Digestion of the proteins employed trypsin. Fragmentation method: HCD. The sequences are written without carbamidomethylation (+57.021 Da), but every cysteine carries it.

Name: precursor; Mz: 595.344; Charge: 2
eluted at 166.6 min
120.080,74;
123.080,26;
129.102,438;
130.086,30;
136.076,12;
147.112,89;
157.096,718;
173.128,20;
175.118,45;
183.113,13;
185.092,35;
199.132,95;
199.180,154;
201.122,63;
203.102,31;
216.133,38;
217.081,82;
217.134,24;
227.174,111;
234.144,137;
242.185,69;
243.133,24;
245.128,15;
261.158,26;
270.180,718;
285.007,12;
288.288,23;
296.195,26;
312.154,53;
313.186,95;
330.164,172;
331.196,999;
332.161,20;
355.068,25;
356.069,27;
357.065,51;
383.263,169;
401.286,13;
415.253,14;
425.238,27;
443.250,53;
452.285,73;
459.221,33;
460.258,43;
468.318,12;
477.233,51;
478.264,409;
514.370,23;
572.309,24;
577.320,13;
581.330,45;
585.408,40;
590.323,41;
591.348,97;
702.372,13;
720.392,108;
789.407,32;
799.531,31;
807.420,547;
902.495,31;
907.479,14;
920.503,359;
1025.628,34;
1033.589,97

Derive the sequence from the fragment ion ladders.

The precursor is at m/z 595.344, its charge is 2+, and its neutral mass is 1188.673 Da.

We read the y series from the C-terminus, starting from water plus a proton (19.018):
y1 147.112: +128.094 = K
y2 234.144: +87.032 = S
y3 331.196: +97.052 = P
y4 478.264: +147.068 = F
y5 591.348: +113.084 = L/I
y6 720.392: +129.044 = E
y7 807.420: +87.028 = S
y8 920.503: +113.083 = L/I
y9 1033.589: +113.086 = L/I
MH+ minus the last y ion: 156.09 = possibly R, or G + V (order not shown)

b series (read from the N-terminus; start 1.007, a proton):
b(n) 157.096: +156.089 = possibly R, or G + V (order not shown)
b(n) 270.180: +113.084 = L/I
b(n) 383.263: +113.083 = L/I

What the steps support is [gap 156.089]LLSELFPSK; they leave the rest open. I and L are not distinguished.

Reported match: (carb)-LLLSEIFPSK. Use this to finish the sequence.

The gap of 156.089 is (carb)-L, calculated 156.090.
The peptide's calculated mass is 1188.675 Da.

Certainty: 99%
Peaks accounted for: 120.080: immonium F, 129.102: a(1), 130.086: y(1)-17, 147.112: y(1), 157.096: b(1), 173.128: internal-LS-28, 183.113: internal-LS-18, 185.092: internal-PS, 199.180: internal-LL-28, 201.122: internal-LS, 216.133: y(2)-18, 217.081: internal-SE, 217.134: internal-FP-28, 227.174: internal-LL, 234.144: y(2), 242.185: a(2), 243.133: internal-EI, 245.128: internal-FP, 261.158: internal-IF, 270.180: b(2), 312.154: internal-LSE-18, 313.186: y(3)-18, 330.164: internal-LSE, 331.196: y(3), 332.161: internal-FPS, 383.263: b(3), 443.250: internal-LLSE, 452.285: b(4)-18, 460.258: y(4)-18, 477.233: internal-SEIF, 478.264: y(4), 581.330: b(5)-18, 591.348: y(5), 702.372: y(6)-18, 720.392: y(6), 789.407: y(7)-18, 807.420: y(7), 902.495: y(8)-18, 920.503: y(8), 1033.589: y(9)